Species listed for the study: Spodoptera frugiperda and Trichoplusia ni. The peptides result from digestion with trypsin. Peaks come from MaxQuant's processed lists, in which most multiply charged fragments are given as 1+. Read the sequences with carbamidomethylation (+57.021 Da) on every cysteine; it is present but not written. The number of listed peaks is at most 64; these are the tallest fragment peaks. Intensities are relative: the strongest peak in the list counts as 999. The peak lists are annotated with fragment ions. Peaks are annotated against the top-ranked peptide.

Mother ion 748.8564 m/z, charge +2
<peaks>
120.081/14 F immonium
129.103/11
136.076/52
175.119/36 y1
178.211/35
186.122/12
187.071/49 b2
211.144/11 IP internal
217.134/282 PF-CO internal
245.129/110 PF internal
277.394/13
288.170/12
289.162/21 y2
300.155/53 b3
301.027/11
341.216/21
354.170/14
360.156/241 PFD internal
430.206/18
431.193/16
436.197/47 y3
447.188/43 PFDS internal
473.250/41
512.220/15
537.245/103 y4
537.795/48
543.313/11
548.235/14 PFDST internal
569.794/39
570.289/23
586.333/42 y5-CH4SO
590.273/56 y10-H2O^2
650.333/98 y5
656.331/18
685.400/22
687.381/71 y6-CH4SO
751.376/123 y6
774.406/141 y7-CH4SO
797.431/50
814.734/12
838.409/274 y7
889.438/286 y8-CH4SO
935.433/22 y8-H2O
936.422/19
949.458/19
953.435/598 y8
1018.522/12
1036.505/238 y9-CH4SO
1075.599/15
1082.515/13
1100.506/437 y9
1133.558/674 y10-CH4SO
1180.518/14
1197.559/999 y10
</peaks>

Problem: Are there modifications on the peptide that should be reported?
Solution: Yes, namely oxidation on M11.

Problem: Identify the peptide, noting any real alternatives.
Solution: ADIPFDSTLTM[Oxidation]NR
Certainty: 0.99
Runners-up: none in contention

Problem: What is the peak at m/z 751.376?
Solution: m/z 751.376 is due to y6, that is, the last 6 residues (TLTMNR), charge 1+.

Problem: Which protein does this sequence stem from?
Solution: peptidylprolyl isomerase (LOC113509019, A0A7E5X637, Trichoplusia ni), residues 133 to 145.